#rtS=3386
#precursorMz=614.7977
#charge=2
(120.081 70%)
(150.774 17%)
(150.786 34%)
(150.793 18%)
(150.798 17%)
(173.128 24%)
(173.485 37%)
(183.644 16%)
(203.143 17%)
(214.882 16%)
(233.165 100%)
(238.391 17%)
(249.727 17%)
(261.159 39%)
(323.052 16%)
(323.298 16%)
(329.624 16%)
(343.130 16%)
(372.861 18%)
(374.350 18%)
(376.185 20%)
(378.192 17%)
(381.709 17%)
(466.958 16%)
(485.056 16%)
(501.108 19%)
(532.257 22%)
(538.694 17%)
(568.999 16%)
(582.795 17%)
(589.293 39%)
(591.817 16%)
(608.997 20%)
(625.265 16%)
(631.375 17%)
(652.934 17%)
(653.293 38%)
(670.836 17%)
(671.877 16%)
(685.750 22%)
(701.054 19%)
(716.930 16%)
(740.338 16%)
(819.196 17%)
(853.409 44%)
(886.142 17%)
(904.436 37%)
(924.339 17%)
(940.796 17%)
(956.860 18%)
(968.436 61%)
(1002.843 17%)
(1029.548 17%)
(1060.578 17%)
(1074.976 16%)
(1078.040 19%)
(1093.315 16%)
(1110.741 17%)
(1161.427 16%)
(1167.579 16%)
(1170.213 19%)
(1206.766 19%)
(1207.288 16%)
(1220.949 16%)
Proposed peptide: FLDSIGM[Oxidation]SNTK (fairly confident, 90%)
Modifications: oxidation on M7; Calculated monoisotopic mass: 1227.5805 Da; Precursor error: +0.3 ppm; Cleavages seen: 3 of 10; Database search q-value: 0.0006; Measured neutral mass: 1227.581 Da; Order not shown by the fragments: F1-L2, S4-I5, G6-K11
Explained peaks:
y6: 653.293
y8: 853.409
y9: 968.436
b2: 261.159
b3: 376.185
y6-CH4SO: 589.293
y9-CH4SO: 904.436
y10-H2O++: 532.257
a2: 233.165
precursor-CH4SO++: 582.795
Imm-F: 120.081

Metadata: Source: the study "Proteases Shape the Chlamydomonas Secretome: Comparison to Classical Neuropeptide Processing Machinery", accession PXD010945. Sample organism: Chlamydomonas reinhardtii. The sample: material: soluble secretome of mating gametes; extract: SDS-PAGE gel slice, tryptic digest. Protease: trypsin. The data come from Orbitrap Fusion.